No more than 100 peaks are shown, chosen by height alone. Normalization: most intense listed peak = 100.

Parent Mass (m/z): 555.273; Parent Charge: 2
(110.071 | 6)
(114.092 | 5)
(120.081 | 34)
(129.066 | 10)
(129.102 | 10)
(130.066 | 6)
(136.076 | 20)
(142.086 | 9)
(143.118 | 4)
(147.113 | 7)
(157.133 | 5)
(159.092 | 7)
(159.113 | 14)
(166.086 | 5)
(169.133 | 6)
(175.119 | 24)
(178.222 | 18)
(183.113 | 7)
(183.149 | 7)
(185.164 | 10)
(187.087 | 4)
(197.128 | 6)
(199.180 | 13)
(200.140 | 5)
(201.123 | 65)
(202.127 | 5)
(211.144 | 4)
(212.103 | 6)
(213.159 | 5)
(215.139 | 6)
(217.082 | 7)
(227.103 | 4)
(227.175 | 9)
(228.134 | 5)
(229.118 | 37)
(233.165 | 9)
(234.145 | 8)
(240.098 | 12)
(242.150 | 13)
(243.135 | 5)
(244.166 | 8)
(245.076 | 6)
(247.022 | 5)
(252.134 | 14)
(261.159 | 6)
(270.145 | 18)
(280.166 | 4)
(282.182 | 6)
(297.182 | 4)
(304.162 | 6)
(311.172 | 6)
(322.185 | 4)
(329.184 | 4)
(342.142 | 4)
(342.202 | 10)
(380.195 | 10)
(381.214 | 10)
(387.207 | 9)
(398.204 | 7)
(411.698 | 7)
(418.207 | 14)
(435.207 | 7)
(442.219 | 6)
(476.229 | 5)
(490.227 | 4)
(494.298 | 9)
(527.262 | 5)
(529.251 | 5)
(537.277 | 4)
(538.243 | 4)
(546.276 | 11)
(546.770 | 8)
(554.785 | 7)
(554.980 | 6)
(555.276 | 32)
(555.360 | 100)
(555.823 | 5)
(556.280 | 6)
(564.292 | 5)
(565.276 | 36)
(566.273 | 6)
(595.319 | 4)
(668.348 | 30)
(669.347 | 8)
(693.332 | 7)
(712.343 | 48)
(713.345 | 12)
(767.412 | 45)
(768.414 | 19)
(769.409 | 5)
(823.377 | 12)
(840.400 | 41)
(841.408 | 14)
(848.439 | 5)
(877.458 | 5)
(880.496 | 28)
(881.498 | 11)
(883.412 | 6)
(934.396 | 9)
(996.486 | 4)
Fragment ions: 175.119: y1 +R, 304.162: y2 +E, 418.207: y3 +N, 565.276: y4 +F, 712.343: y5 +F, 840.400: y6 +Q, 142.086: b1 +(fo)-L, 270.145: b2 +Q, 398.204: b3 +Q, 823.377: y6-NH3, 411.698: y6-H2O^2, 252.134: b2-H2O, 380.195: b3-H2O, 527.262: b4-H2O, 114.092: a1, 242.150: a2, 555.276: prec^2, 120.081: immonium F, 713.345: y5 M+1, 841.408: y6 M+1
Proposed sequence: (fo)-LQQFFNER
Estimated probability: 85%
Chemical formula: C50H72N14O15; Calculated mass: 1108.5302 Da; Backbone bonds with an ion: 7 of 7; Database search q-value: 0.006; Protein: Unconventional myosin-VI (MYO6, Q9UM54); Position in protein: 480-487; Taxon: Homo sapiens; Order not fixed by the main ion series: none

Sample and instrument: The material is from Homo sapiens. Flag immunoprecipitation-mass spectrometry was used to find proteins that interact with CDK4, seeking deubiquitinases that control CDK4 stability. HEK-293T cells were transfected with Flag-tagged CDK4 or an empty Flag vector and the anti-Flag pull-downs were compared. Recorded for this sample: strain: HEK-293T; material: cells; genotype: Flag empty vector; treatment: anti-Flag immunoprecipitation; time: 48 h after transfection; extract: Flag M2-agarose pull-down, SDS-PAGE. The sample was digested using trypsin. Setup: Orbitrap Fusion Lumos, HCD.